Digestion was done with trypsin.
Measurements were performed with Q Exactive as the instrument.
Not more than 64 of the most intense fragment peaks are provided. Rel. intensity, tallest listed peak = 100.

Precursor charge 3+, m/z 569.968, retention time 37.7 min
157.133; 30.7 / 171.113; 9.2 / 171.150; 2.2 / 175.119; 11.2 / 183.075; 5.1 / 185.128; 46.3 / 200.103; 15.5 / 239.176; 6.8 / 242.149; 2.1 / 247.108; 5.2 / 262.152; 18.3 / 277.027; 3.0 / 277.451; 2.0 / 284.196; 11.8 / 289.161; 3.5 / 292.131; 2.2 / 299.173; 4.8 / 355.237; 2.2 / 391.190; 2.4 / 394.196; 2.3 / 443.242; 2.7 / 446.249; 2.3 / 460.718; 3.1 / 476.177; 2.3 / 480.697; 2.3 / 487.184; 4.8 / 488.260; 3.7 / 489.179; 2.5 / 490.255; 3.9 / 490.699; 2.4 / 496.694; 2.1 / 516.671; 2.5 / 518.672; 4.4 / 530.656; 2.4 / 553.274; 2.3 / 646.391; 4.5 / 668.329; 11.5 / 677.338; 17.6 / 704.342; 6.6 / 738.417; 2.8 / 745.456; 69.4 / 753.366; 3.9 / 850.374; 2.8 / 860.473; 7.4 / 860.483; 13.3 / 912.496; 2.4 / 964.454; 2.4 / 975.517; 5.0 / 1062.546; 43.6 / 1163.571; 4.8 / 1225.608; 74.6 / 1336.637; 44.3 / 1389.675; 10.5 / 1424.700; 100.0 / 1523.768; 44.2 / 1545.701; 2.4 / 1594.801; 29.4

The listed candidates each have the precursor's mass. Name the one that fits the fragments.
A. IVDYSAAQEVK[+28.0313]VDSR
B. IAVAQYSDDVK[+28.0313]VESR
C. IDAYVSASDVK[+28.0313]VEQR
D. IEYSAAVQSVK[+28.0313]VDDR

B
In terms of matched b and y ions, the counts are 4 for A, 18 for B, 2 for C and 2 for D.

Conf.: 90%
Ion assignments:
175.119	y1
262.152	y2
391.190	y3
490.255	y4
646.391	y5
745.456	y6
860.483	y7
975.517	y8
488.260	y8++
1062.546	y9
1225.608	y10
677.338	y11++
1424.700	y12
1523.768	y13
1594.801	y14
185.128	b2
284.196	b3
355.237	b4
1336.637	y11-NH3
668.329	y11-H2O++
704.342	y12-NH3++
157.133	a2
171.113	AV internal
200.103	AQ internal
242.149	AVA internal
292.131	QY internal
299.173	VAQ internal